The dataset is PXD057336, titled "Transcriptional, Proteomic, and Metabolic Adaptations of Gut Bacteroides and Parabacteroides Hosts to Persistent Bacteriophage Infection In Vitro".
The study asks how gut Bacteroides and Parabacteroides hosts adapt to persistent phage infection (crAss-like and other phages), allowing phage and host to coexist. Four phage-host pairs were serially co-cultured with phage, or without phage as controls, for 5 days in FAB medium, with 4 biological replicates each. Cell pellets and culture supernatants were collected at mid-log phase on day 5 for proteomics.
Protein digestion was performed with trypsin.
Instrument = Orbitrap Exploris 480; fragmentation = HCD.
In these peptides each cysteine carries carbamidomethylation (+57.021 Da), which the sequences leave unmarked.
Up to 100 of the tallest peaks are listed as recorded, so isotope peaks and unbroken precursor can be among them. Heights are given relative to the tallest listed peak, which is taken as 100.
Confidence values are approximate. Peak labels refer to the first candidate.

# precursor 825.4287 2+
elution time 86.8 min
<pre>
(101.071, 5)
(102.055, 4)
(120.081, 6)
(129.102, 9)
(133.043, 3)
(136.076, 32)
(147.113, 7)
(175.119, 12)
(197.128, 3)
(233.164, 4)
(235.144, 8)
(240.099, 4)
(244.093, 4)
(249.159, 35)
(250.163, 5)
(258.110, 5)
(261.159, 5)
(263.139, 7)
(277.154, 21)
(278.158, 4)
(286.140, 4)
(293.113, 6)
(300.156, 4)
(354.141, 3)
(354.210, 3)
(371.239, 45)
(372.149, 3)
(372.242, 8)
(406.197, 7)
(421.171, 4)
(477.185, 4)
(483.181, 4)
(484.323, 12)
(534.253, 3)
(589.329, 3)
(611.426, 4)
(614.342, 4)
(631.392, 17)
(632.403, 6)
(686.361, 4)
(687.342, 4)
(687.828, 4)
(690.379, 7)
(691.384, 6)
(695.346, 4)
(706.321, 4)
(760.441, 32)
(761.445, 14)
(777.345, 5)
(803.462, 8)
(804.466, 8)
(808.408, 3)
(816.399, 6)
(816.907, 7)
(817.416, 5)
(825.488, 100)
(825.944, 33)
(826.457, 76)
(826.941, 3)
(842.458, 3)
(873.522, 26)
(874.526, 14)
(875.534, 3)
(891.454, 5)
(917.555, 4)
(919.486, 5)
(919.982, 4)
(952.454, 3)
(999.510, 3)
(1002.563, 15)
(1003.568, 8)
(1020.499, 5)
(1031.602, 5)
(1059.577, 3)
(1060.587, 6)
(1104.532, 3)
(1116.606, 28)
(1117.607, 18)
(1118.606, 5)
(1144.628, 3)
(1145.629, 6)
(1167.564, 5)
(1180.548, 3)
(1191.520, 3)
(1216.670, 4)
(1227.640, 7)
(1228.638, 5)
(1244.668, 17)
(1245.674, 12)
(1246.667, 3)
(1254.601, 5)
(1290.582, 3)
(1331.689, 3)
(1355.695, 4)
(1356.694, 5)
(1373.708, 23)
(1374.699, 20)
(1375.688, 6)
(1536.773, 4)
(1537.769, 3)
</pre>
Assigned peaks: 175.119 -> y1 +R | 371.239 -> y3 +PV | 484.323 -> y4 +L | 631.392 -> y5 +F | 760.441 -> y6 +E | 873.522 -> y7 +I | 1002.563 -> y8 +E | 1116.606 -> y9 +N | 1244.668 -> y10 +Q | 1373.708 -> y11 +E | 1536.773 -> y12 +Y | 277.154 -> b2 +IY | 406.197 -> b3 +E | 534.253 -> b4 +Q | 777.345 -> b6 +NE | 354.210 -> y3-17 | 1227.640 -> y10-17 | 1355.695 -> y11-18 | 1356.694 -> y11-17 | 249.159 -> a2 | 197.128 -> internal-PV | 233.164 -> internal-FL-28 | 240.099 -> internal-EQ-18 | 244.093 -> internal-NE | 258.110 -> internal-EQ | 261.159 -> internal-FL | 293.113 -> internal-YE | 354.141 -> internal-EQN-18 | 372.149 -> internal-EQN | 421.171 -> internal-YEQ | 101.071 -> Q immonium | 102.055 -> E immonium | 120.081 -> F immonium | 136.076 -> Y immonium | 250.163 -> a2+i | 278.158 -> b2+i | 372.242 -> y3+i | 761.445 -> y6+i | 874.526 -> y7+i | 875.534 -> y7+2i | 1003.568 -> y8+i | 1117.607 -> y9+i | 1118.606 -> y9+2i | 1228.638 -> y10-17+i | 1245.674 -> y10+i | 1246.667 -> y10+2i | 1374.699 -> y11+i | 1537.769 -> y12+i
Suggested sequence: IYEQNEIEFLPVR [very high, 99%]
Molecular formula: C76H116N18O23; Calculated mass: 1648.8461 Da; Bond coverage: 11 of 12; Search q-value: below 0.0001; Order not fixed by the main ion series: P11-V12